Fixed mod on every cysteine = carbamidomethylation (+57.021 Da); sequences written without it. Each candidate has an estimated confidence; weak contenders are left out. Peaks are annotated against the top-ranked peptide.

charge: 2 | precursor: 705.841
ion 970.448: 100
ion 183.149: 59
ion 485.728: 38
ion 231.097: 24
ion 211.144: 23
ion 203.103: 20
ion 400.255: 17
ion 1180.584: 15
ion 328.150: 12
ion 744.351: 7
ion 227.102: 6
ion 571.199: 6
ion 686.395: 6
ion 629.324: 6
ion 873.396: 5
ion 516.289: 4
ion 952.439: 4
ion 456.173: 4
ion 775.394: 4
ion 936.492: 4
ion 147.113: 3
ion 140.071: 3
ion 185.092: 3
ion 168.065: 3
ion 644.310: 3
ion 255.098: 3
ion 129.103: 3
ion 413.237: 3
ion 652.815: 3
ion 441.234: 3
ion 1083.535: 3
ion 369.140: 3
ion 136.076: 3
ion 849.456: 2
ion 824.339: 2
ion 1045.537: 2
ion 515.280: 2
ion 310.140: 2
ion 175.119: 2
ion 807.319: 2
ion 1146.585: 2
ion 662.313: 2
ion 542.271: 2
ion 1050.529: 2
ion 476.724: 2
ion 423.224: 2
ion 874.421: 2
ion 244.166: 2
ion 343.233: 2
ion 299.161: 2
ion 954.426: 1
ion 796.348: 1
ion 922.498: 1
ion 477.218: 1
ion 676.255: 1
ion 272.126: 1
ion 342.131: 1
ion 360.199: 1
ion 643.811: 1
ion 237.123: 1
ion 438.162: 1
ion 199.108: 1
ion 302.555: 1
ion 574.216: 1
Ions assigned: y9 (970.45), internal PI-CO (183.15), y9++ (485.73), b2 (231.10), internal PI (211.14), a2 (203.10), y4 (400.26), y11 (1180.58), b3 (328.15), y7 (744.35), internal EP (227.10), internal PEDND (571.20), y6 (629.32), y8 (873.40), y9-H2O (952.44), internal PEDN (456.17), y1 (147.11), y1-H2O (129.10), a4 (413.24), b4 (441.23), y10 (1083.54), y5 (515.28), b3-H2O (310.14), y10++ (542.27), y9-H2O++ (476.72), b4-H2O (423.22), y3 (343.23), y9-NH3++ (477.22), internal PED (342.13), internal EP-CO (199.11)
Sequences that fit:
- TEPIPEDNDGPVK (very strong, 99%)
Modifications: none; Calculated mass: 1409.6674 Da; Explained intensity: 83%; Bond coverage: 10 of 12; From protein: Xaa-Pro dipeptidase (GEV33_007111, A0A8J6HBC0); Protein positions: 356-368; Observed mass: 1409.667 Da; Order taken from the database: T1-E2, P11-V12

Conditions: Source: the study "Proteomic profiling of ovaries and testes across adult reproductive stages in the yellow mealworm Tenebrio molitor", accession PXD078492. This one is from Tenebrio molitor. Sample conditions: material: ovary; time: 1 days post-eclosion. The proteins underwent trypsin digestion. Peptides were fragmented with HCD and the spectra were recorded on Q Exactive HF.